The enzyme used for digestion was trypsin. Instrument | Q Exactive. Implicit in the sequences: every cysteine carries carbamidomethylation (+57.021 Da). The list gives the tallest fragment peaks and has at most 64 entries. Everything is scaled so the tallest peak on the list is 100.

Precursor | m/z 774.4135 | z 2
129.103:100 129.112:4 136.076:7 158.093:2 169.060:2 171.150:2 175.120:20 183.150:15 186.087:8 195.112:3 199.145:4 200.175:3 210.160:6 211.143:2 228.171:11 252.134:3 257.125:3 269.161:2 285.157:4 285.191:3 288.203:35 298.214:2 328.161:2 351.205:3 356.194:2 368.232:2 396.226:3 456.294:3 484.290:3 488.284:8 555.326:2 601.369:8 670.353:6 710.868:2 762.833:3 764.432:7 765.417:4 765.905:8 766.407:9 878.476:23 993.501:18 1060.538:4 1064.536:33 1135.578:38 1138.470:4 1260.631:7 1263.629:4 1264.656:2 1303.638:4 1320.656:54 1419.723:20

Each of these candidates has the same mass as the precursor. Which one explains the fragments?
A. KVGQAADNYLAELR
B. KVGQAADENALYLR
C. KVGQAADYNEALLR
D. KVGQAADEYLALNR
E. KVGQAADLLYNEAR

Answer: A

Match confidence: almost certain
Fragment matches: 129.11 imm(R), 136.08 imm(Y), 158.09 y1-NH3, 175.12 y1, 186.09 internal-GQ, 200.18 a2, 210.16 b2-H2O, 211.14 b2-NH3, 228.17 b2, 257.13 internal-GQA, 285.16 internal-VGQ, 285.19 b3, 288.20 y2, 328.16 internal-GQAA, 356.19 internal-VGQA, 396.23 b4-NH3, 456.29 a5, 484.29 b5, 488.28 y4, 555.33 b6, 601.37 y5, 670.35 b7, 764.43 y6, 765.42 parent-H2O²⁺, 765.91 parent-NH3²⁺, 766.41 parent-NH3²⁺ iso1, 878.48 y7, 993.50 y8, 1060.54 b10, 1064.54 y9, 1135.58 y10, 1260.63 b12, 1263.63 y11, 1303.64 y12-NH3, 1320.66 y12, 1419.72 y13